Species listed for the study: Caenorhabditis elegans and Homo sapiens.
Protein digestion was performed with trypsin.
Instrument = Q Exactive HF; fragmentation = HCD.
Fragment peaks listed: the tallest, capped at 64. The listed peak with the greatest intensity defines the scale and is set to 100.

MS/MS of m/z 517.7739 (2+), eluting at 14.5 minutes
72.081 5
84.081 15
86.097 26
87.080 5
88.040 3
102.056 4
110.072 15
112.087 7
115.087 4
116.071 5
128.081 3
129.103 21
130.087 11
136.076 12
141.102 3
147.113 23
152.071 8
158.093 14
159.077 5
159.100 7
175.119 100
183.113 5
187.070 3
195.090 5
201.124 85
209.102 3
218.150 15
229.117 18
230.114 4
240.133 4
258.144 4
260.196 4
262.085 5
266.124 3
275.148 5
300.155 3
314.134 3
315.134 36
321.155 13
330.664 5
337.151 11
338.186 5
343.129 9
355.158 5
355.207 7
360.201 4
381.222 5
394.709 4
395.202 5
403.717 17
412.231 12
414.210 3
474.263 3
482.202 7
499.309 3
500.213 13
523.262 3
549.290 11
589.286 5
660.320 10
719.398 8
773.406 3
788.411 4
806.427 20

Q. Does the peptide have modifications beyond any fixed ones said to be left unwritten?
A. No, none to report.

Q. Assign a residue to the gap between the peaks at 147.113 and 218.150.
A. The residue matching the gap of 71.037 is alanine (A), residue mass 71.037.

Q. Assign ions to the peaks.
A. 147.113 is y1 +K, 218.150 is y2 +A, 355.207 is y3 +H, 412.231 is y4 +G, 549.290 is y5 +H, 275.148 is y5²⁺, 719.398 is y7 +GL, 360.201 is y7²⁺, 806.427 is y8 +S, 403.717 is y8²⁺, 229.117 is b2 +DL, 129.103 is y1-H2O, 130.087 is y1-NH3, 338.186 is y3-NH3, 395.202 is y4-NH3, 788.411 is y8-H2O, 394.709 is y8-H2O²⁺, 355.158 is b4-H2O, 88.040 is a1, 201.124 is a2, 195.090 is int(HG), 209.102 is int(HA), 240.133 is int(LSG-H2O), 258.144 is int(LSG), 266.124 is int(GHA), 84.081 is imm(K-NH3), 86.097 is imm(L/I), 110.072 is imm(H)

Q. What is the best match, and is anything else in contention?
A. DLSGLHGHAK, 0.99

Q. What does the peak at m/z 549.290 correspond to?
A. The ion y5 gives the peak at m/z 549.290; it corresponds to the last 5 residues (HGHAK), charge 1+.